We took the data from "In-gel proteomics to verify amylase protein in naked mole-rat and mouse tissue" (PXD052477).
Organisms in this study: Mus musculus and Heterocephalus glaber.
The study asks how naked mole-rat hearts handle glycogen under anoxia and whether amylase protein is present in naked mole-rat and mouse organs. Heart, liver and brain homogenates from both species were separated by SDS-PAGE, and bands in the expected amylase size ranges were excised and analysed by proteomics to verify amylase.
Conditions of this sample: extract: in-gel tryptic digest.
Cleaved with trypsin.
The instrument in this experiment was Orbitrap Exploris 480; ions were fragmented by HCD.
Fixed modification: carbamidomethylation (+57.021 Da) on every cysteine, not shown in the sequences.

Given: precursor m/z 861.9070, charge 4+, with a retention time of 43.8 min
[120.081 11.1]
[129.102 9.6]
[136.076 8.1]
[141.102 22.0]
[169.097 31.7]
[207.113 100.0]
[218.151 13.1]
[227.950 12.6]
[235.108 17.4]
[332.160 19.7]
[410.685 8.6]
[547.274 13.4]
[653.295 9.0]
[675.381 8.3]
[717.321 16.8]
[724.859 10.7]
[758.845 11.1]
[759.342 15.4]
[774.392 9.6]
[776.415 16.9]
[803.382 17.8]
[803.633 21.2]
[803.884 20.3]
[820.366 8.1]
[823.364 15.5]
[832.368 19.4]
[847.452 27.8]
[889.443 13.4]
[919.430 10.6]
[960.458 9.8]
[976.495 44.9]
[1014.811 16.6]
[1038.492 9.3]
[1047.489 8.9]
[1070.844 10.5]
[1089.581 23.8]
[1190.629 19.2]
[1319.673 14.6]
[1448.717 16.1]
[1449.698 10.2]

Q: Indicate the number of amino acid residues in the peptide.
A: Length: 30 residues.

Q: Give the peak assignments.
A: 218.15 -> y2 | 547.27 -> y5 | 776.42 -> y7 | 847.45 -> y8 | 976.50 -> y9 | 1089.58 -> y10 | 1190.63 -> y11 | 1319.67 -> y12 | 1448.72 -> y13 | 724.86 -> y13++ | 774.39 -> y14++ | 889.44 -> y16++ | 960.46 -> y25+++ | 1014.81 -> y26+++ | 1038.49 -> y27+++ | 1070.84 -> y28+++ | 803.38 -> y28++++ | 235.11 -> b2 | 332.16 -> b3 | 129.10 -> y1-H2O | 207.11 -> a2 | 141.10 -> int PA-CO | 169.10 -> int PA | 120.08 -> imm. F | 136.08 -> imm. Y | 803.63 -> y28++++ isotope | 803.88 -> y28++++ 2nd isotope

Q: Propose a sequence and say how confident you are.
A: SFPAYYTSHVQEEQTEVEETIEATKAEEAK (99%)